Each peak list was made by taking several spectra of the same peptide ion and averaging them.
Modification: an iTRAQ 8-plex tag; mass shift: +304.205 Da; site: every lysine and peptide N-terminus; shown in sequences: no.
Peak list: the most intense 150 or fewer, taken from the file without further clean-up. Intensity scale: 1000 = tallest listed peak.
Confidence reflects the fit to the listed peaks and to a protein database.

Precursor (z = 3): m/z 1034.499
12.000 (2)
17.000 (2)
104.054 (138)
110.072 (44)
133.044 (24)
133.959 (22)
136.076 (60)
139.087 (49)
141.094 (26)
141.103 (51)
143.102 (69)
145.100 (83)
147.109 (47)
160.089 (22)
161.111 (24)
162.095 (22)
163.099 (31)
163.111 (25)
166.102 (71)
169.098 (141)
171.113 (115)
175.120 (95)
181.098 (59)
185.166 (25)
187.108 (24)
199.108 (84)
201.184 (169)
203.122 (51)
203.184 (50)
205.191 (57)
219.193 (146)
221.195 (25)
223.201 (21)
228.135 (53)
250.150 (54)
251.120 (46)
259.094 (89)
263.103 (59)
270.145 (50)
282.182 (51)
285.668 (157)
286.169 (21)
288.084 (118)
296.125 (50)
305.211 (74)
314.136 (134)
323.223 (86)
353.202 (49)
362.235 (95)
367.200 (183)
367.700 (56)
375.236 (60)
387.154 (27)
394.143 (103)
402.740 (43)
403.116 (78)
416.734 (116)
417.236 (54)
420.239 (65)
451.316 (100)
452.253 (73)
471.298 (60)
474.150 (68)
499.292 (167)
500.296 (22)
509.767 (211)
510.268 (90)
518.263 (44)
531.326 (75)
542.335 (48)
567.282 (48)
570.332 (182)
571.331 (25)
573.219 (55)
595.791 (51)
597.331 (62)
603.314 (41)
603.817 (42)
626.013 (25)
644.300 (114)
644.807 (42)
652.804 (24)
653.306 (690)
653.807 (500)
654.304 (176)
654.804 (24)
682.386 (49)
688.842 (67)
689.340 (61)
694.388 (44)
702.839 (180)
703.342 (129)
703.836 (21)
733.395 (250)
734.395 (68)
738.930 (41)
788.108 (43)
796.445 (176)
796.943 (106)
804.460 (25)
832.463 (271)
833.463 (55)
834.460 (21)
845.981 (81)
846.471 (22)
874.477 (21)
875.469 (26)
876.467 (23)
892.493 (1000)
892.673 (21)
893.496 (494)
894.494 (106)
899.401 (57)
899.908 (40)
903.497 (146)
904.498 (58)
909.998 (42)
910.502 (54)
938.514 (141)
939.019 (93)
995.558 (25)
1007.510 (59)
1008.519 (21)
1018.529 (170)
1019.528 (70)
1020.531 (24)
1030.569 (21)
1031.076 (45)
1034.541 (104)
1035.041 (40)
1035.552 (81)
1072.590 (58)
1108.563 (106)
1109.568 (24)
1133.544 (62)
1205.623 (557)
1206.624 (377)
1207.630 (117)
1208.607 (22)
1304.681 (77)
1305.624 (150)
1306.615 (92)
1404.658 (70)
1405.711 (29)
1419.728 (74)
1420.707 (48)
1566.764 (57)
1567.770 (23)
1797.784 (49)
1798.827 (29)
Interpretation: GHAYVADN[+0.9840]GDVMFDVPTDPTYGVLSR
Assignment confidence: 0.99
Modifications: deamidation on N8 | Calculated mass: 3100.4755 Da | Share of listed intensity explained: 71% | Bonds covered: 22 of 25 | Species: Escherichia coli
Marked peaks:
- 104.054: immonium M
- 110.072: immonium H
- 136.076: immonium Y
- 171.113: int. VA
- 175.120: y1
- 181.098: int. PT-H2O
- 199.108: int. PT
- 250.150: b2 2+
- 263.103: int. FD
- 285.668: b3 2+
- 286.169: b3 2+ M+1
- 288.084: int. DN[+0.9840]G
- 296.125: int. PTD-H2O
- 305.211: cleaved tag
- 314.136: int. PTD
- 362.235: b1
- 367.200: b4 2+
- 367.700: b4 2+ M+1
- 375.236: y3
- 387.154: int. N[+0.9840]GDV
- 394.143: int. MFD
- 403.116: int. DN[+0.9840]GD
- 416.734: b5 2+
- 417.236: b5 2+ M+1
- 452.253: b6 2+
- 471.298: a2
- 499.292: b2
- 500.296: b2 M+1
- 509.767: b7 2+
- 510.268: b7 2+ M+1
- 518.263: int. PTYGV
- 531.326: y5
- 542.335: a3
- 567.282: b8 2+
- 570.332: b3
- 571.331: b3 M+1
- 595.791: b9 2+
- 603.314: y11 2+
- 603.817: y11 2+ M+1
- 644.300: b10-H2O 2+
- 644.807: b10-H2O 2+ M+1
- 653.306: b10 2+
- 653.807: b10 2+ M+1
- 654.304: b10 2+ M+2
- 654.804: b10 2+ M+3
- 694.388: y6
- 702.839: b11 2+
- 703.342: b11 2+ M+1
- 703.836: b11 2+ M+2
- 733.395: b4
- 734.395: b4 M+1
- 804.460: a5
- 832.463: b5
- 833.463: b5 M+1
- 834.460: b5 M+2
- 874.477: y8-H2O
- 875.469: y8-NH3
- 876.467: y8-NH3 M+1
- 892.493: y8
- 893.496: y8 M+1
- 894.494: y8 M+2
- 899.401: b14 2+
- 899.908: b14 2+ M+1
- 903.497: b6
- 904.498: b6 M+1
- 1007.510: y9
- 1008.519: y9 M+1
- 1018.529: b7
- 1019.528: b7 M+1
- 1020.531: b7 M+2
- 1108.563: y10
- 1109.568: y10 M+1
- 1133.544: b8
- 1205.623: y11
- 1206.624: y11 M+1
- 1207.630: y11 M+2
- 1304.681: y12
- 1404.658: b11
- 1419.728: y13
- 1566.764: y14
- 1567.770: y14 M+1
- 1797.784: b14

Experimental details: Sample: Escherichia coli. Fragmentation: HCD.